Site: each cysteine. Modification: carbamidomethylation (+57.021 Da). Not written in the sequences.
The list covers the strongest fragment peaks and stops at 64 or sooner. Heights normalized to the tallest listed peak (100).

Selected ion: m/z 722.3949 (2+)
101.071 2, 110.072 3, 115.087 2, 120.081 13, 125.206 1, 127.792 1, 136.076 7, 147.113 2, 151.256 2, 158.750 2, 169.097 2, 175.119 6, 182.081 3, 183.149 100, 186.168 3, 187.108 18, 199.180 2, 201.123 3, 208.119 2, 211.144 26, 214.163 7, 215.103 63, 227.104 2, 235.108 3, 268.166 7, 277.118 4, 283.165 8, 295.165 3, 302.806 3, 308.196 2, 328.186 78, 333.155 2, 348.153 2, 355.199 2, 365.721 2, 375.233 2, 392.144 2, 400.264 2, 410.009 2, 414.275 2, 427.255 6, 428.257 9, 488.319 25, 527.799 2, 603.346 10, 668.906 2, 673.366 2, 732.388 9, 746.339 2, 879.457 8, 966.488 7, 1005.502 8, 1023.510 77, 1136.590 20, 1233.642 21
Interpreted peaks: 175.119 (y1 +R), 375.233 (y3 +IS), 488.319 (y4 +L), 603.346 (y5 +D), 732.388 (y6 +E), 879.457 (y7 +F), 966.488 (y8 +S), 1023.510 (y9 +G), 1136.590 (y10 +I), 1233.642 (y11 +P), 211.144 (b2 +PL), 308.196 (b3 +P), 1005.502 (y9-H2O), 183.149 (a2), 201.123 (internal IS), 235.108 (internal SF), 268.166 (internal PIG), 277.118 (internal FE), 355.199 (internal PIGS), 392.144 (internal FED), 120.081 (imm(F))
Plausible peptides:
* PLPIGSFEDLISR, confident
Theoretical neutral mass: 1442.7769 Da; Explained intensity: 59%; Bonds covered: 10 of 12; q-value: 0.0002; From protein: ATP-dependent RNA helicase ROK1 (ROK1, P45818); Residues: 114-126; Protein's organism: Saccharomyces cerevisiae; Observed mass: 1442.775 Da; Termini: one end was not made by the enzyme; Order taken from the database: P1-L2, I11-S12

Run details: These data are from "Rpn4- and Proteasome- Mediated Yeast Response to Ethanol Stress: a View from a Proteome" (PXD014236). The analysed material came from Saccharomyces cerevisiae. Baker's yeast strains (wild type, RPN4 deletion, and reduced-proteasome PRE1 promoter mutant) were exposed briefly to ethanol. The proteomes were compared to see how the ubiquitin-proteasome system and Rpn4 shape the ethanol stress response. Sample details: medium: YPD. The protease here was trypsin. Instrument for these spectra: Q Exactive HF.